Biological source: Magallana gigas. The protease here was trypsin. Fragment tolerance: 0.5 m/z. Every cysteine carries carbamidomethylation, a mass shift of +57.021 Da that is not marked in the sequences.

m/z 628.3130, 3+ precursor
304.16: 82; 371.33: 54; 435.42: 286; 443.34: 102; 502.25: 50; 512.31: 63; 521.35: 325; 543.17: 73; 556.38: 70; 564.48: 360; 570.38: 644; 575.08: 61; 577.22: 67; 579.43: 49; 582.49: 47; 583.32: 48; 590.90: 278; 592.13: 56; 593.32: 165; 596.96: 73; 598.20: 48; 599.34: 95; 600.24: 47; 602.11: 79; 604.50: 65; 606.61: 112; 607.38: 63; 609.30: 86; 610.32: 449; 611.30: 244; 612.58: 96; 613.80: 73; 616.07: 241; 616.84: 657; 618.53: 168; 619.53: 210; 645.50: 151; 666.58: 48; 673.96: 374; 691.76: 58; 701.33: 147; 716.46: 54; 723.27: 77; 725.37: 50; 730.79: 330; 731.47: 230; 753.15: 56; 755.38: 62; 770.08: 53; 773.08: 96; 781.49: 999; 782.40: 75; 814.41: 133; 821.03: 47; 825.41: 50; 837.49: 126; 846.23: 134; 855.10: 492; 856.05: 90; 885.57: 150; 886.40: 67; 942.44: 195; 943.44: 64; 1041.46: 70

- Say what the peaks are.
  435.42 y7^2, 616.84 y10^2 +FTD, 645.50 y11^2 +G, 673.96 y12^2 +G, 730.79 y13^2 +N, 781.49 y14^2 +T, 521.35 y14^3, 855.10 y15^2 +F, 570.38 y15^3, 599.34 y16^3 +S, 564.48 b11^2, 583.32 y5-17, 304.16 b3-18, 577.22 b6-17

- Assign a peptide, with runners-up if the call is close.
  {"SSFTNGGFTDIRPINEK": "99%"}